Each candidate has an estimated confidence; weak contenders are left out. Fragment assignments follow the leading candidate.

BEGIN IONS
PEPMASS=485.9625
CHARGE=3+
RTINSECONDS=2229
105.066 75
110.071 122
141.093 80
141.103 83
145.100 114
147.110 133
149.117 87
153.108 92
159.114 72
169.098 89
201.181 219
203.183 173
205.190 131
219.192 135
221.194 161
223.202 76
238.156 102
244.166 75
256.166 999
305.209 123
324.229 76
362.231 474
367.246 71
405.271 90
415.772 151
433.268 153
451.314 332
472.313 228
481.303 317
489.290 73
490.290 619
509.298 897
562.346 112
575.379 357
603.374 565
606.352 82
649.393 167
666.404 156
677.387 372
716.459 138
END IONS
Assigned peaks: tag ion = 305.209 | b1 = 362.231 | y1 = 451.314 | a2 = 481.303 | b2 = 509.298 | y2-17 = 562.346 | b3 = 606.352 | a4 = 649.393 | y3 = 666.404 | b4 = 677.387
Assignment: [iTRAQ8plex]-GFPALSQK[iTRAQ8plex] - confident
Mods: an iTRAQ 8-plex tag on the N-terminus and an iTRAQ 8-plex tag on K8; Molecular formula: C53[13C]14H110N16[15N]2O17; Monoisotopic mass: 1454.8707 Da; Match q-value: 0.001; Stretches of unproven order: S6-Q7

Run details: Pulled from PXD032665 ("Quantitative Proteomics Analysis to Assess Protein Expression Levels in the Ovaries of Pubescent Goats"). The sample comes from Capra hircus. Protease for the digest: trypsin. The experiment used Q Exactive HF as its mass spectrometer.